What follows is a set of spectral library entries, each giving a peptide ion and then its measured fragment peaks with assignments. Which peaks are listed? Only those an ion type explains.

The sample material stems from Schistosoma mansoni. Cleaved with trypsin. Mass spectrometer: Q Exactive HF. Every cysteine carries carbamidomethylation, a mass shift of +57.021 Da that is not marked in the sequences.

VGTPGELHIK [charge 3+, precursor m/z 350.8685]
74.061 24 y1^2+
84.045 11 imm(E-18)
84.081 24 imm(K-17)
86.097 59 imm(L/I)
110.071 20 imm(H)
129.102 29 a2
131.081 16 int. GT-28
147.112 32 y1
155.082 8 int. PG
157.097 20 b2
159.076 15 int. GT
223.155 8 int. LH-28
251.149 18 int. LH
260.196 17 y2
284.124 9 int. PGE
364.234 6 int. LHI
397.256 17 y3
437.213 18 int. GELH
510.339 15 y4
534.266 47 int. PGELH
639.383 13 y5
647.350 27 int. PGELHI
696.402 100 y6
793.455 72 y7
Chance of being right: 99%

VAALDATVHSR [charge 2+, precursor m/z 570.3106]
86.097 33 imm(L/I)
110.071 6 imm(H)
143.118 24 a2
171.112 39 b2
175.118 9 y1
242.149 24 b3
262.149 5 y2
382.183 5 y3-17
399.209 12 y3
498.278 8 y4
599.326 23 y5
670.360 57 y6
785.390 100 y7
881.445 5 y8-17
898.474 36 y8
969.510 41 y9
1040.549 7 y10
Chance of being right: 99%

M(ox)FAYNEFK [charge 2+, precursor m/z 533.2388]
84.045 28 imm(E-18)
84.081 95 imm(K-17)
102.055 14 imm(E)
120.081 70 imm(F)
129.102 100 y1-18
130.086 45 y1-17
136.075 63 imm(Y)
147.113 48 y1
267.116 47 a2
294.180 50 y2
302.150 14 b3-64
349.150 11 int. AYN
407.156 18 int. YNE
537.267 19 y4
700.329 63 y5
708.297 16 b6-64
771.366 32 y6
Chance of being right: 99%

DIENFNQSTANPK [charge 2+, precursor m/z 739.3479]
102.055 3 imm(E)
120.080 12 imm(F)
129.102 13 y1-18
130.086 4 y1-17
147.113 8 y1
201.123 100 a2
216.098 3 int. QS
226.082 13 int. EN-18
226.154 6 y2-18
229.118 27 b2
234.123 3 int. NF-28
244.093 13 int. EN
244.165 40 y2
262.118 7 int. NF
341.182 10 y3-17
358.160 9 b3
358.207 18 y3
429.246 9 y4
530.292 12 y5
617.323 33 y6
619.269 4 b5
728.358 8 y7-17
745.380 18 y7
842.401 4 y8-17
859.427 49 y8
1006.489 22 y9
1120.534 32 y10
1249.587 8 y11
Chance of being right: 99%